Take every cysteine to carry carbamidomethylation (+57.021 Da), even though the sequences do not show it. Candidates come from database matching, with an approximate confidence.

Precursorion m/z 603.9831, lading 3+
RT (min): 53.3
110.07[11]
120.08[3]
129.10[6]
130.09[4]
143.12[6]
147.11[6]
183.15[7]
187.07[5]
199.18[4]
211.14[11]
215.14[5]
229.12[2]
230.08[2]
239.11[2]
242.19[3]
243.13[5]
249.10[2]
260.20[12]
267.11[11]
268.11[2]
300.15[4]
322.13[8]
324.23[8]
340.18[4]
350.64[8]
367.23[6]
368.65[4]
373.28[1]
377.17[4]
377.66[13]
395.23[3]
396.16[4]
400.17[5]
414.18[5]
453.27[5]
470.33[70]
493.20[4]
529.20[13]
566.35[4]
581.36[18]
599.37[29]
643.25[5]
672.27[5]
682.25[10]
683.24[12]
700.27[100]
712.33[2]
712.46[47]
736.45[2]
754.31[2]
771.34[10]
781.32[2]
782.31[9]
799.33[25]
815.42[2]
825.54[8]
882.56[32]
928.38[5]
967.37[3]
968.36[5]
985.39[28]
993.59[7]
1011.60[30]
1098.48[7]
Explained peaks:
| m/z | ion |
|---|---|
| 110.07 | immonium H |
| 120.08 | immonium F |
| 129.10 | y1-H2O+ |
| 130.09 | y1-NH3+ |
| 147.11 | y1+ |
| 183.15 | int(PL-CO) |
| 187.07 | int(EG) |
| 211.14 | int(PL) |
| 215.14 | int(IE-CO) |
| 229.12 | int(VE) |
| 230.08 | int(DN) |
| 239.11 | a2+ |
| 242.19 | y2-H2O+ |
| 243.13 | int(IE) |
| 249.10 | b2-H2O+ |
| 260.20 | y2+ |
| 267.11 | b2+ |
| 300.15 | int(EGL) |
| 322.13 | b5++ |
| 324.23 | int(PLL) |
| 340.18 | int(IEP) |
| 350.64 | b6++ |
| 373.28 | y3+ |
| 396.16 | b3-H2O+ |
| 400.17 | b7++ |
| 414.18 | b3+ |
| 453.27 | int(LIEP) |
| 470.33 | y4+ |
| 493.20 | b9++ |
| 529.20 | b4+ |
| 581.36 | y5-H2O+ |
| 599.37 | y5+ |
| 643.25 | b5+ |
| 672.27 | a6+ |
| 682.25 | b6-H2O+ |
| 683.24 | b6-NH3+ |
| 700.27 | b6+ |
| 712.46 | y6+ |
| 771.34 | a7+ |
| 781.32 | b7-H2O+ |
| 782.31 | b7-NH3+ |
| 799.33 | b7+ |
| 825.54 | y7+ |
| 882.56 | y8+ |
| 928.38 | b8+ |
| 968.36 | b9-NH3+ |
| 985.39 | b9+ |
| 993.59 | y9-H2O+ |
| 1011.60 | y9+ |
| 1098.48 | b10+ |
Candidate peptides:
* HEFDNGVEGLIEPLLK, confident, 99%
Theoretical neutral mass: 1808.9309 Da
Precursor mass error: -1.9 ppm
Explained intensity: 92%
Bonds covered: 14 of 15
Protein's organism: Homo sapiens
Order not shown by the fragments: H1-E2

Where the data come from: Sample origin: Homo sapiens. Fragmentation: HCD.